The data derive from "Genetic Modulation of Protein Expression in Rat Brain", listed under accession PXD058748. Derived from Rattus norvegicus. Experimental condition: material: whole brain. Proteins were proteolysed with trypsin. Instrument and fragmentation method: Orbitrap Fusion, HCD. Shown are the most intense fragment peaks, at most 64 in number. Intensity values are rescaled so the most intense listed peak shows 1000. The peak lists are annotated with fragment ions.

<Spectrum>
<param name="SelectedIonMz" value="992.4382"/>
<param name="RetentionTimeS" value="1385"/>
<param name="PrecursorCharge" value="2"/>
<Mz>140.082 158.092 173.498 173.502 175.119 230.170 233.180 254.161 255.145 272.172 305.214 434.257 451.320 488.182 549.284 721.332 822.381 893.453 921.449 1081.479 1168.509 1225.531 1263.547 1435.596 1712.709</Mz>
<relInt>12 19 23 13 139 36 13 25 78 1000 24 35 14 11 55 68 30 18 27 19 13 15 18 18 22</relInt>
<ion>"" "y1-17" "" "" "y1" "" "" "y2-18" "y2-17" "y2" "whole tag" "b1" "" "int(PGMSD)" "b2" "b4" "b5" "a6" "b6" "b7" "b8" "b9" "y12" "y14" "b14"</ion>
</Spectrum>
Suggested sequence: (tmtpro)-EDGDTVC(cam)SGPGMSDPR
Reliability: 0.99
PTMs: a TMTpro tag on the N-terminus and carbamidomethylation on C7
Elemental formula: C72[13C]7H127N21[15N]2O32S2
Calculated mass: 1982.8634 Da
Share of listed intensity explained: 94%
Bond coverage: 10 of 15
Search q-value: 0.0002
Source protein: CLIP-associating protein 2 (Clasp2, Q99JD4)
Observed mass: 1982.862 Da
Order not shown by the fragments: G3-D4, P10-D14